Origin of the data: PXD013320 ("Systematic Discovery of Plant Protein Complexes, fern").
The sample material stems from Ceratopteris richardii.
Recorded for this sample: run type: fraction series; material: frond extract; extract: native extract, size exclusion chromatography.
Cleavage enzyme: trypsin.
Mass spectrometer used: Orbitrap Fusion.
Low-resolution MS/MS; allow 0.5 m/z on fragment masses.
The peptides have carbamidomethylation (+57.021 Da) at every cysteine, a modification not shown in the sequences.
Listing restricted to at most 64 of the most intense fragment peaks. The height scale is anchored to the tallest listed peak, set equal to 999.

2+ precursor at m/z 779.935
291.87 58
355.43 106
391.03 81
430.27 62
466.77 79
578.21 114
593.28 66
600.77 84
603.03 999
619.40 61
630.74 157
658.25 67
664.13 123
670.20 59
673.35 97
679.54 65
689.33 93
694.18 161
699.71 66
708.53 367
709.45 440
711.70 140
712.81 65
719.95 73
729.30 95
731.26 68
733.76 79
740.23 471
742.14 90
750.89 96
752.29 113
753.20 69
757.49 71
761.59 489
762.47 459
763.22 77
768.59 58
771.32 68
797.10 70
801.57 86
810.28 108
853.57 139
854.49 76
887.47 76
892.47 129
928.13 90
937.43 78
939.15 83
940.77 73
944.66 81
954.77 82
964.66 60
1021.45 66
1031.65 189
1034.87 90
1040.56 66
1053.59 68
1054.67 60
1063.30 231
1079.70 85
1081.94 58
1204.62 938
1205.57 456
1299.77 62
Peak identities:
355.43: b4
603.03: y10^2+
709.45: b7
810.28: b8
853.57: a9
1079.70: b11
1204.62: y10
1205.57: y10 isotope
1299.77: y11-H2O
Call: AGLIPQETAVVWFK
Conf.: 0.80
Measured neutral mass: 1557.855 Da